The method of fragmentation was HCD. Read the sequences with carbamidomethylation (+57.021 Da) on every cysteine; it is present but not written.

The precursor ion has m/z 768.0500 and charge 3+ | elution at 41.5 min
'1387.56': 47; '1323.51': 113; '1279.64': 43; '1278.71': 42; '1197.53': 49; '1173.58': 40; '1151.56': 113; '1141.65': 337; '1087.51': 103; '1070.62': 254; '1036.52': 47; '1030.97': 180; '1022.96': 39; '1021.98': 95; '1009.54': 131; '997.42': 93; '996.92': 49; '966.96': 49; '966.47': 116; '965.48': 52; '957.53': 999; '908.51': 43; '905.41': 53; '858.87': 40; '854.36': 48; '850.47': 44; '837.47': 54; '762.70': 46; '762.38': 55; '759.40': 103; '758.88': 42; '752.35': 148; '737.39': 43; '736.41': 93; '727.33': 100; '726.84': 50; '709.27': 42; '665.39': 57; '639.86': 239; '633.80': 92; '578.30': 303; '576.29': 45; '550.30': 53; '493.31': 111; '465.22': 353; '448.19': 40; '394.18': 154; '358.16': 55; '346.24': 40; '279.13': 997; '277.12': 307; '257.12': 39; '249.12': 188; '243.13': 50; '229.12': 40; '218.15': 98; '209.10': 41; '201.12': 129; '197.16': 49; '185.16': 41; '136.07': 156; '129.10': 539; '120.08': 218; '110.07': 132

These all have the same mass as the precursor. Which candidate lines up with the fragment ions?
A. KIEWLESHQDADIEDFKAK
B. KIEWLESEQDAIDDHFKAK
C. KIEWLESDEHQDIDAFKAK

KIEWLESHQDADIEDFKAK, option A.

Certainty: secure
Matched peaks: 129.10 [y1-H2O] | 120.08 [immonium F] | 1030.97 [y17^2+] | 752.35 [y13^2+] | 110.07 [immonium H] | 201.12 [y2-NH3] | 966.47 [y16^2+] | 1151.56 [y10] | 493.31 [y4] | 1087.51 [y18^2+] | 218.15 [y2] | 1021.98 [y17-H2O^2+] | 633.80 [b10^2+] | 358.16 [internal-DIE] | 905.41 [b15^2+] | 965.48 [y8] | 726.84 [b12^2+] | 1036.52 [y9] | 576.29 [b9^2+] | 850.47 [y7] | 737.39 [y6] | 346.24 [y3]